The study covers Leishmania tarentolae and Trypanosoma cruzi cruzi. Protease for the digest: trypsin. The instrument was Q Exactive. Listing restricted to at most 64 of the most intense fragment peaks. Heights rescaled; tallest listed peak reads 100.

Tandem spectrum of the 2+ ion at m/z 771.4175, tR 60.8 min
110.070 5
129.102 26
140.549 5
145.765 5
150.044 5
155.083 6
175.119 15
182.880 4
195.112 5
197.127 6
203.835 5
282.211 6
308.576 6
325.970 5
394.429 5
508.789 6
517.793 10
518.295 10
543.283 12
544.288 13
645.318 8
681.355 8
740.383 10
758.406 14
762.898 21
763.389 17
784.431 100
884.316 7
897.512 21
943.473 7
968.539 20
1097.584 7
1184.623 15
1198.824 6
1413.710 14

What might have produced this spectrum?
KTQSEALPSPSLQR, probability 99%

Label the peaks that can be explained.
* 175.12 = y1
* 645.32 = b6
* 740.38 = b7-H2O
* 758.41 = b7
* 762.90 = prec-NH3^2
* 784.43 = y7
* 897.51 = y8
* 968.54 = y9
* 1097.58 = y10
* 1184.62 = y11
* 1413.71 = y13

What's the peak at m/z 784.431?
The ion y7 accounts for m/z 784.431: the last 7 residues (PSPSLQR), charge 1+.

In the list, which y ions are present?
y1, y7, y8, y9, y10, y11 and y13.